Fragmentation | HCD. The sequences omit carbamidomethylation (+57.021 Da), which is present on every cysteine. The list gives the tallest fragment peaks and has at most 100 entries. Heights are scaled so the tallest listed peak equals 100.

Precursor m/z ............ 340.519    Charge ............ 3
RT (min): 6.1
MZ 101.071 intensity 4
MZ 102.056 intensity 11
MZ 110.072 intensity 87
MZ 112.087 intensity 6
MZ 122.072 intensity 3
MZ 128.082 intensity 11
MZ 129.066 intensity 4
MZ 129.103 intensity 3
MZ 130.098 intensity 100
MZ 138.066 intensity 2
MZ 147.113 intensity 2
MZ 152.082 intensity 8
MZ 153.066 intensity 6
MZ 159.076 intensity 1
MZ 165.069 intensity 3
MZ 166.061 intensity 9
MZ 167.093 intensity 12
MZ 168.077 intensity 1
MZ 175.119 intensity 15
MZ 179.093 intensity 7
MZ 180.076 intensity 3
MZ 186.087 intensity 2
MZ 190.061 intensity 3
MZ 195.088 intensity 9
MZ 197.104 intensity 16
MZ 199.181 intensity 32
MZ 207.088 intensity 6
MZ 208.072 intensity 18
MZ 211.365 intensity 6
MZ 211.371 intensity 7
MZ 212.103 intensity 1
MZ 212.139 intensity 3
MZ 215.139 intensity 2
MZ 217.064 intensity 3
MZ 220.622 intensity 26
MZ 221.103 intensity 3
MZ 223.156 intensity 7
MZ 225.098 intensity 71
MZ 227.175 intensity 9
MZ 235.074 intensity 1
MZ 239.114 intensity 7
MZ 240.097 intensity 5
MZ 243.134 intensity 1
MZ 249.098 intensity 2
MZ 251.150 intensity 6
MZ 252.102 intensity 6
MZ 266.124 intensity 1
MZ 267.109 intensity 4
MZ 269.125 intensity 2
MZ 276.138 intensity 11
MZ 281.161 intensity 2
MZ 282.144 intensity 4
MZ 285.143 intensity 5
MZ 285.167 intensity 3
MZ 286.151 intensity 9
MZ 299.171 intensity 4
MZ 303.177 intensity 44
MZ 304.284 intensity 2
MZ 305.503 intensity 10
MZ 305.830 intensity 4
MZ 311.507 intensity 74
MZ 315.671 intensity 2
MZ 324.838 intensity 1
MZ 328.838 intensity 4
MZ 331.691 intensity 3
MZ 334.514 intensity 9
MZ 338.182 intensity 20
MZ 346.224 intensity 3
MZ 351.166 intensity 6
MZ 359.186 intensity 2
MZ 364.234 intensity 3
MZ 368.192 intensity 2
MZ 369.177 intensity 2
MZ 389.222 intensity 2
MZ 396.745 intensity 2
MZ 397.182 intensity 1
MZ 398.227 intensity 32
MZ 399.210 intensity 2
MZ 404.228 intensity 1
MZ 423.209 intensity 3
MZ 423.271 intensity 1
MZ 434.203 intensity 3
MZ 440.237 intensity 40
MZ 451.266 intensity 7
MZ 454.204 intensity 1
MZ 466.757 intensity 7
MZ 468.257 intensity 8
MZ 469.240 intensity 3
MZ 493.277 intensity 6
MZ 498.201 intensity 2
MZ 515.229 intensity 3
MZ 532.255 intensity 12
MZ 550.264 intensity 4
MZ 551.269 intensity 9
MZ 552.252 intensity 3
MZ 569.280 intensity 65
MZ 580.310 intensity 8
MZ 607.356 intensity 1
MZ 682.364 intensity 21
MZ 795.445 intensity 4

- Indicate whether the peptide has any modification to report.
  No modification to report.

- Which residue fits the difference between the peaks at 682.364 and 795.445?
  Delta = 113.081; match: leucine or isoleucine (L/I) (residue mass 113.084).

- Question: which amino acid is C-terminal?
  R = arginine.

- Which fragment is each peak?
  101.07 (Q immonium) | 102.06 (E immonium) | 110.07 (H immonium) | 112.09 (R-NH3 immonium) | 175.12 (y1) | 197.10 (a2) | 199.18 (internal-LI-CO) | 207.09 (b2-H2O) | 215.14 (internal-IE-CO) | 220.62 (y3 2+) | 223.16 (internal-HL-CO) | 225.10 (b2) | 227.18 (internal-LI) | 239.11 (internal-EH-CO) | 243.13 (internal-IE) | 249.10 (internal-EH-H2O) | 251.15 (internal-HL) | 266.12 (internal-HQ) | 267.11 (internal-EH) | 276.14 (y4-H2O 2+) | 285.14 (y4 2+) | 285.17 (y2-H2O) | 286.15 (y2-NH3) | 303.18 (y2) | 311.51 (y7 3+) | 334.51 (parent-H2O 3+) | 338.18 (b3) | 359.19 (b6 2+) | 364.23 (internal-HLI) | 389.22 (y6-H2O 2+) | 398.23 (y6 2+) | 423.27 (a4) | 440.24 (y3) | 451.27 (b4) | 466.76 (y7 2+) | 493.28 (internal-HLIE) | 551.27 (y4-H2O) | 552.25 (y4-NH3) | 569.28 (y4) | 580.31 (b5) | 682.36 (y5) | 795.45 (y6)

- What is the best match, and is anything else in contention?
  SHLIEHQR
Chance of being right: 99%